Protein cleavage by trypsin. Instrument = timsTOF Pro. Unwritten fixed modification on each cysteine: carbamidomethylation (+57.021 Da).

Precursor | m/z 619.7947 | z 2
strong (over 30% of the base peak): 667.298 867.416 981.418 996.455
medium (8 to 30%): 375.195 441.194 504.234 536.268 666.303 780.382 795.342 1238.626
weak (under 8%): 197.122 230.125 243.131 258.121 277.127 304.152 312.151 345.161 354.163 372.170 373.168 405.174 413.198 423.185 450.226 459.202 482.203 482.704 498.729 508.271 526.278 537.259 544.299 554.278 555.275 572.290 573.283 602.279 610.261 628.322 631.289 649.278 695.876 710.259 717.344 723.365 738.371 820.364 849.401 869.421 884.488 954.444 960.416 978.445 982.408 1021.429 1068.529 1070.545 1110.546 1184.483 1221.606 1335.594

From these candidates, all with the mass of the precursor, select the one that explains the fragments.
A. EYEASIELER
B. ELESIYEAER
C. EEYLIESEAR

Option: B; peptide: ELESIYEAER.

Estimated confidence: almost certain, 99%
Interpreted peaks: 667.298 y(5), 867.416 y(7), 996.455 y(8), 780.382 y(6), 504.234 y(4), 375.195 y(3), 441.194 b(4)-18, 849.401 y(7)-18, 555.275 y(9)^2, 978.445 y(8)-18, 354.163 b(3)-18, 554.278 b(5)-18, 243.131 b(2), 717.344 b(6)-18, 372.170 b(3), 498.729 y(8)^2, 572.290 b(5), 649.278 y(5)-18, 459.202 b(4)